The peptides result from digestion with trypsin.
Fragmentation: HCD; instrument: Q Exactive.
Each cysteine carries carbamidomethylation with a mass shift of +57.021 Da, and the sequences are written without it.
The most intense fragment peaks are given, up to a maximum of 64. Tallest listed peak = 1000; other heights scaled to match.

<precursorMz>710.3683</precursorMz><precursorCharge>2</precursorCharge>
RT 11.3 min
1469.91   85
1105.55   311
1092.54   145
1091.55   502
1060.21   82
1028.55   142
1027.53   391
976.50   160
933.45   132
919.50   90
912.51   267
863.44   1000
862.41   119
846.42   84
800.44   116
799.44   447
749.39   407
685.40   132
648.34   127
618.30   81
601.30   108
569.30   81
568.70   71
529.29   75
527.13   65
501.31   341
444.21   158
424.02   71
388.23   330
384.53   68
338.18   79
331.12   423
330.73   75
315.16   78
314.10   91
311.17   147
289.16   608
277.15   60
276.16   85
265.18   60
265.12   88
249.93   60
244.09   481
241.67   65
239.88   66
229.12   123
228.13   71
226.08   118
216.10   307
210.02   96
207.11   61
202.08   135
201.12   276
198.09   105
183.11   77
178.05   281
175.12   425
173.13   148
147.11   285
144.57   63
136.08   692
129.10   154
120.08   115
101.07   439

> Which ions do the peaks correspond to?
175.12 is y1 +R, 289.16 is y2 +N, 388.23 is y3 +V, 501.31 is y4 +L, 648.34 is y5 +M[+15.9949], 749.39 is y6 +T, 863.44 is y7 +N, 1091.55 is y9 +DL, 201.12 is b2 +LS, 444.21 is b4 +QD, 685.40 is y6-CH4SO, 799.44 is y7-CH4SO, 846.42 is y7-NH3, 601.30 is y10-H2O(2+), 183.11 is b2-H2O, 311.17 is b3-H2O, 173.13 is a2, 331.12 is internal SQD, 101.07 is imm. Q

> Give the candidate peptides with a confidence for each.
LSQDLNTM[+15.9949]LVNR
Est. probability: 99%

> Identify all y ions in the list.
y1, y2, y3, y4, y5, y6, y7 and y9.

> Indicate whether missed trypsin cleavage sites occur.
The peptide contains none.